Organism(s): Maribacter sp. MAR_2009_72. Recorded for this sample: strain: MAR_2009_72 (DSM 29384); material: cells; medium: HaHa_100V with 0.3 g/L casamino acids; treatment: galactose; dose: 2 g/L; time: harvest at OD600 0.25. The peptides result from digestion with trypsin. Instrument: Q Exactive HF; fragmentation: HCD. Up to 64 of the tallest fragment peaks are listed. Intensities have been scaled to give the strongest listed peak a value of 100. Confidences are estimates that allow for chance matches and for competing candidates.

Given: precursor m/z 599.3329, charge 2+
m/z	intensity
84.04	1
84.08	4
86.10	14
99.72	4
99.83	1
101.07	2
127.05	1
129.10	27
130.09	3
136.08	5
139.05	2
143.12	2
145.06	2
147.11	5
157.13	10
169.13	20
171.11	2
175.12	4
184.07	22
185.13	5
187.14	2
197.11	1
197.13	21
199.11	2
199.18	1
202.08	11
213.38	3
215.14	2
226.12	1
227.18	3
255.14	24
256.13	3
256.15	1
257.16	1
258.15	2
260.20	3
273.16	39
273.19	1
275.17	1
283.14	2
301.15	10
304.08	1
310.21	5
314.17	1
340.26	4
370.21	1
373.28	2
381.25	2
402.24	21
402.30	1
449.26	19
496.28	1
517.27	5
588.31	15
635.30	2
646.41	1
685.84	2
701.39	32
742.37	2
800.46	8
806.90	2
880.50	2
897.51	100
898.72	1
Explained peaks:
175.12: y1+ +R
402.24: y4+ +GGI
517.27: y5+ +D
588.31: y6+ +A
701.39: y7+ +I
800.46: y8+ +V
897.51: y9+ +P
449.26: y9++
145.06: b2+ +GS
202.08: b3+ +G
301.15: b4+ +V
127.05: b2-H2O+
184.07: b3-H2O+
283.14: b4-H2O+
273.16: a4+
143.12: int. GI-CO
157.13: int. IA-CO
169.13: int. VP-CO
171.11: int. GI
185.13: int. IA
197.13: int. VP
310.21: int. PVI
496.28: int. PVIAD
86.10: immonium L/I
Interpretation: GSGVPVIADGGIR (very strong)
Modifications: none; Molecular formula: C51H88N16O17; Intensity explained: 74%; Cleavages seen: 9 of 12; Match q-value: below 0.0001; Measured neutral mass: 1196.651 Da; Order not shown by the fragments: G1-S2, G10-I12